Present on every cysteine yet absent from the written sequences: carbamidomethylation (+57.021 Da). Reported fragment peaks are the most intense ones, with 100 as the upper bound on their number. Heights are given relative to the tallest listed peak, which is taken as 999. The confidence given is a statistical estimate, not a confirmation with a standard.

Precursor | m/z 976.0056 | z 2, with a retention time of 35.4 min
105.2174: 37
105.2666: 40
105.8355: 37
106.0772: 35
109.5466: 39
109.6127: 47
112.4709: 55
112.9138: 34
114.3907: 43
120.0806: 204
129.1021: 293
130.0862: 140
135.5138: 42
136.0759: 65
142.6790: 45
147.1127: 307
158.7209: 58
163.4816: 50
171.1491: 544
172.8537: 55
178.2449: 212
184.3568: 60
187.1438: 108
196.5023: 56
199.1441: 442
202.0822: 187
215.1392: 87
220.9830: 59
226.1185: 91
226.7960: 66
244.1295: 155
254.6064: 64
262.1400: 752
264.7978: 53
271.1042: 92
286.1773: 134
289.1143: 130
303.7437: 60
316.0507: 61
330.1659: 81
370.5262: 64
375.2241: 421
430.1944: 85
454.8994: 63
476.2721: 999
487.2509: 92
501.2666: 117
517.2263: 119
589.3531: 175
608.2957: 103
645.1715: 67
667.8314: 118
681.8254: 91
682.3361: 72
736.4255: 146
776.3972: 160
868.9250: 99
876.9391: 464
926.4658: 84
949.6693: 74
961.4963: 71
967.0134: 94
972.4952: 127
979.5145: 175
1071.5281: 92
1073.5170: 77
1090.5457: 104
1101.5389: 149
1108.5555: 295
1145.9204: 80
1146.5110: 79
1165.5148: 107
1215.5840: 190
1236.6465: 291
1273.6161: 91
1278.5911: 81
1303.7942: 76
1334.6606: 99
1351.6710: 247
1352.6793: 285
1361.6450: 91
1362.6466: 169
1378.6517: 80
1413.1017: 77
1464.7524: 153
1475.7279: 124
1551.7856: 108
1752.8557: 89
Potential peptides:
1. VVSNSLDKEENFITIDK 99%
Modifications: none; Molecular formula: C85H139N21O31; Theoretical neutral mass: 1949.9946 Da; Precursor error: +1.1 ppm; Share of listed intensity explained: 75%; Bonds covered: 16 of 16; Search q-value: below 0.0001
Annotation: 147.1127 y1; 262.1400 y2; 375.2241 y3; 476.2721 y4; 589.3531 y5; 736.4255 y6; 979.5145 y8; 1108.5555 y9; 1236.6465 y10; 1351.6710 y11; 1464.7524 y12; 1551.7856 y13; 776.3972 y13^2; 1752.8557 y15; 876.9391 y15^2; 926.4658 y16^2; 199.1441 b2; 286.1773 b3; 487.2509 b5; 972.4952 b9; 1101.5389 b10; 1215.5840 b11; 608.2957 b11^2; 1362.6466 b12; 681.8254 b12^2; 1475.7279 b13; 129.1021 y1-18; 130.0862 y1-17; 244.1295 y2-18; 961.4963 y8-18; 1090.5457 y9-18; 1334.6606 y11-17; 667.8314 y11-17^2; 171.1491 a2; 967.0134 precursor-18^2; 187.1438 internal-IT-28; 202.0822 internal-SN; 215.1392 internal-IT; 271.1042 internal-SNS-18; 289.1143 internal-SNS; 330.1659 internal-TID; 430.1944 internal-NSLD; 120.0806 imm(F); 1352.6793 y11 13C

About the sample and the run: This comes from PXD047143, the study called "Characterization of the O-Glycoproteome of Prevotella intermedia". The material is from Prevotella intermedia ATCC 25611 = DSM 20706. The sample was digested using trypsin. Acquisition was done on Orbitrap Fusion Lumos.